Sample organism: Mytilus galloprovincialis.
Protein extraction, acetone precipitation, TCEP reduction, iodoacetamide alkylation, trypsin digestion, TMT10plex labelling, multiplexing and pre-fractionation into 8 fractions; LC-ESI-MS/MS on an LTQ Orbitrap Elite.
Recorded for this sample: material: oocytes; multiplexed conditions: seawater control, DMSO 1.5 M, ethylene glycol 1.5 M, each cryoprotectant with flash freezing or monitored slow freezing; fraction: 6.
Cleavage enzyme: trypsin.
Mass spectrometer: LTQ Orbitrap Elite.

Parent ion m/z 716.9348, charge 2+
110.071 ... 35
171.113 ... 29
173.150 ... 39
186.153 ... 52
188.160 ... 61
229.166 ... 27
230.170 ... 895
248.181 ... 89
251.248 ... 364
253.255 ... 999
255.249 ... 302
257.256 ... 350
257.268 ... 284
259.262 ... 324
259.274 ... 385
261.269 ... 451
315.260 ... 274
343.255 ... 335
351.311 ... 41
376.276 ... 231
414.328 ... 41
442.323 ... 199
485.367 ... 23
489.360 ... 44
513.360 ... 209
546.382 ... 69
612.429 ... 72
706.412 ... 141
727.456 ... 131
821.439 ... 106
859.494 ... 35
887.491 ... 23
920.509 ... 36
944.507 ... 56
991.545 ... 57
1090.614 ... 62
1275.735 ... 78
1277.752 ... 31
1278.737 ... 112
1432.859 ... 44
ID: (+229.16)-IVAVDC(+57.02)GIK(+229.16)
Confidence: secure
Competing matches: n/a
PTMs: a TMT 6/10/11-plex tag on the N-terminus, carbamidomethylation on C6 and a TMT 6/10/11-plex tag on K9
Elemental formula: C58[13C]8H115N13[15N]2O17S
Calculated mass: 1431.8525 Da
Mass error: +1.8 ppm
Explained intensity: 43%
Bonds covered: 8 of 8
Protein's organism: Mytilus galloprovincialis
Neutral mass: 1431.855 Da
Order taken from the database: none
Interpreted peaks: {"intact tag": 230.170, "b1": 343.255, "a1": 315.260, "y1": 376.276, "b3": 513.360, "b2": 442.323, "y4": 706.412, "b5": 727.456, "y5": 821.439, "b4": 612.429, "y3": 546.382, "y8": 1090.614, "y7": 991.545, "b7": 944.507, "y2": 489.360, "p": 1432.859, "a2": 414.328, "y6": 920.509, "a6": 859.494, "b6": 887.491, "a3": 485.367}